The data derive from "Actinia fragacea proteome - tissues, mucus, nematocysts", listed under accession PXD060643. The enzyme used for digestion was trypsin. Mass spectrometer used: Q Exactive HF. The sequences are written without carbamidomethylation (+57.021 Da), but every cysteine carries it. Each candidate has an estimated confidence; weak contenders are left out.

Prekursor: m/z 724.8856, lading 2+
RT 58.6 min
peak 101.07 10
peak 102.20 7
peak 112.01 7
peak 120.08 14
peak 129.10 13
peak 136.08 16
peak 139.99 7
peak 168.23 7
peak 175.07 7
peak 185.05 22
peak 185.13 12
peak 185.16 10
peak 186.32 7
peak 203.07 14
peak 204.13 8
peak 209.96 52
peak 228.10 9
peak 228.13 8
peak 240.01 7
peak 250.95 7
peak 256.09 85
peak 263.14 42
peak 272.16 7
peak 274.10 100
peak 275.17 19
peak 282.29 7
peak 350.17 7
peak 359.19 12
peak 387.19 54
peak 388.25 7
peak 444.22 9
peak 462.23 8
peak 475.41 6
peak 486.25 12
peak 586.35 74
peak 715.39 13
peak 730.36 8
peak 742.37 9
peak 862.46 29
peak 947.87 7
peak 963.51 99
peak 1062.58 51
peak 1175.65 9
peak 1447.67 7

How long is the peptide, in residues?
14 residues.

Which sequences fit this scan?
DSALVTFEPTLAGK
Confidence: very strong, 99%

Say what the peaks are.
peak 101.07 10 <?>
peak 102.20 7 <?>
peak 112.01 7 <?>
peak 120.08 14 <Imm-F>
peak 129.10 13 <y_1-H2O>
peak 136.08 16 <?>
peak 139.99 7 <?>
peak 168.23 7 <?>
peak 175.07 7 <a_2>
peak 185.05 22 <b_2-H2O>
peak 185.13 12 <internal-AL>
peak 185.16 10 <?>
peak 186.32 7 <?>
peak 203.07 14 <b_2>
peak 204.13 8 <y_2>
peak 209.96 52 <?>
peak 228.10 9 <?>
peak 228.13 8 <?>
peak 240.01 7 <?>
peak 250.95 7 <?>
peak 256.09 85 <b_3-H2O>
peak 263.14 42 <?>
peak 272.16 7 <internal-SAL>
peak 274.10 100 <b_3>
peak 275.17 19 <y_3>
peak 282.29 7 <?>
peak 350.17 7 <?>
peak 359.19 12 <a_4>
peak 387.19 54 <b_4>
peak 388.25 7 <y_4>
peak 444.22 9 <?>
peak 462.23 8 <?>
peak 475.41 6 <?>
peak 486.25 12 <b_5>
peak 586.35 74 <y_6>
peak 715.39 13 <y_7>
peak 730.36 8 <?>
peak 742.37 9 <?>
peak 862.46 29 <y_8>
peak 947.87 7 <?>
peak 963.51 99 <y_9>
peak 1062.58 51 <y_10>
peak 1175.65 9 <y_11>
peak 1447.67 7 <?>

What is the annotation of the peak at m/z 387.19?
m/z 387.19 represents b_4, namely the first 4 residues (DSAL), charge 1+.